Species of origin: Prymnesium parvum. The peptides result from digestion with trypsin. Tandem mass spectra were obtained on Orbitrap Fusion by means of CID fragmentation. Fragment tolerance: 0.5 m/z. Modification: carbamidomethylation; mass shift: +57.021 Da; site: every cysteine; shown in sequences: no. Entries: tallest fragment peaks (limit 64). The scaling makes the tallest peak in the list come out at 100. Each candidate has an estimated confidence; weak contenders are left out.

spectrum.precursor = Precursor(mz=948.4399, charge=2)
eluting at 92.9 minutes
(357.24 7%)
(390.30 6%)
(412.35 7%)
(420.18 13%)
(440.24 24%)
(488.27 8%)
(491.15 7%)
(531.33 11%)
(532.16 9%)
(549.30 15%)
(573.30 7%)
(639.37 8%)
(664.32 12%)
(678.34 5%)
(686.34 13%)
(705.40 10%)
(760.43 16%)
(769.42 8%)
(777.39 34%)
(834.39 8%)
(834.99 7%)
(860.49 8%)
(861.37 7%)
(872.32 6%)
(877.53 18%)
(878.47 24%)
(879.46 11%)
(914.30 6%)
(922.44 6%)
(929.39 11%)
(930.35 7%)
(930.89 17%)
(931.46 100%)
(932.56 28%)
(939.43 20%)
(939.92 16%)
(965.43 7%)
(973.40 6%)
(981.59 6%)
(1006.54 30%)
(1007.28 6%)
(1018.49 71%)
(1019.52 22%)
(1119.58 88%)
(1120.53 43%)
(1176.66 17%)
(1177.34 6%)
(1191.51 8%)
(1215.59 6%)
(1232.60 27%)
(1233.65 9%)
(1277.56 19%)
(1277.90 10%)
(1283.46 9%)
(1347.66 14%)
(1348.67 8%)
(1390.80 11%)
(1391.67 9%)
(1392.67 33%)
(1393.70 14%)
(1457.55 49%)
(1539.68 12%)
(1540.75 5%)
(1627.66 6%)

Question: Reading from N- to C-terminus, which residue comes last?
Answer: Lysine, K.

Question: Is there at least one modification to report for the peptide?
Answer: No, none.

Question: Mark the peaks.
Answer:
y3: 420.18
y4: 549.30
y6: 705.40
y7: 834.39
y8: 931.46
y9: 1018.49
y10: 1119.58
y11: 1232.60
y12: 1392.67
y13: 1539.68
b3: 357.24
b5: 664.32
b6: 777.39
b7: 878.47
b8: 965.43
b10: 1191.51
b12: 1347.66
y4-H2O: 531.33
y11-NH3: 1215.59
b6-NH3: 760.43
b7-H2O: 860.49
prec-H2O++: 939.43
b7 M+1: 879.46
y8 M+1: 932.56
y9 M+1: 1019.52
y10 M+1: 1120.53
y11 M+1: 1233.65
b12 M+1: 1348.67
y12 M+1: 1393.70
y13 M+1: 1540.75

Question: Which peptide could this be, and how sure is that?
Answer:
  VEQFCITSPEGVESWK 99%

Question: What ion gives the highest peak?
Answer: At m/z 931.46 the ion is y8, which denotes the last 8 residues (PEGVESWK), charge 1+.

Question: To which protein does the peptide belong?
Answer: serine--tRNA ligase (AB1Y20_003717, A0AB34J7L4), residues 289 to 304.

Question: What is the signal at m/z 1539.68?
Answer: The ion y13 accounts for m/z 1539.68: the last 13 residues (FCITSPEGVESWK), charge 1+.